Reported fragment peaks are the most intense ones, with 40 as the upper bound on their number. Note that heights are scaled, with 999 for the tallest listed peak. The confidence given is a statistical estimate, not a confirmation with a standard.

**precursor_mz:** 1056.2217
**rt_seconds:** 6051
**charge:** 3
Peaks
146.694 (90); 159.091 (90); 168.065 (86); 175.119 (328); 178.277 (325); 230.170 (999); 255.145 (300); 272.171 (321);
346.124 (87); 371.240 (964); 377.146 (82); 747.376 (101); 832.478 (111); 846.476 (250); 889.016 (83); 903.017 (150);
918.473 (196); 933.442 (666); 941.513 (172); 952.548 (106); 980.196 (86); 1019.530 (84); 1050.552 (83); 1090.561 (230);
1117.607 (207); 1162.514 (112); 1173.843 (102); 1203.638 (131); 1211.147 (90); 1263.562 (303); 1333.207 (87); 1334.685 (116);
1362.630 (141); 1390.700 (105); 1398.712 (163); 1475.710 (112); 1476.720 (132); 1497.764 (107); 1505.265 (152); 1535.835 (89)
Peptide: (+42.01)-STDSQK(+229.16)TAIMK(+229.16)LVTNDGENFDVPR
How sure: 99%
Also possible: none in contention
Mods: acetylation on the N-terminus, a TMT 6/10/11-plex tag on K6 and a TMT 6/10/11-plex tag on K11
Mass error: +1.6 ppm
Intensity explained: 78%
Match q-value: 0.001
Order not shown by the fragments: S1-D3, S4-K6, N15-D16, G17-E18, N19-D21
Annotation: {"175.12": "y1", "230.17": "cleaved tag", "255.15": "y2-NH3", "272.17": "y2", "346.12": "b3", "371.24": "y3", "377.15": "NFD internal", "747.38": "y6", "846.48": "b11++", "903.02": "b12++", "918.47": "b6", "933.44": "y8", "952.55": "b13++", "1019.53": "b7", "1050.55": "precursor-NH3+++", "1090.56": "b8", "1117.61": "b16++", "1162.51": "y10", "1203.64": "b9", "1263.56": "y11", "1334.69": "b10", "1362.63": "y12", "1398.71": "b21++", "1475.71": "y13", "1476.72": "y13 iso1"}

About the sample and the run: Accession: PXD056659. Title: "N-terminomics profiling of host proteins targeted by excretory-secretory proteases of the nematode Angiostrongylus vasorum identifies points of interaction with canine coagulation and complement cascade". Species listed for the study: Canis lupus familiaris and Angiostrongylus vasorum. Conditions of this sample: material: serum; health: healthy; tmt channels: Angiostrongylus vasorum ESP-treated and PBS control, 5 dogs each; extract: post-polymer N-terminal peptides (TAILS). The sample was digested using trypsin. Measured on Orbitrap Fusion Lumos (HCD).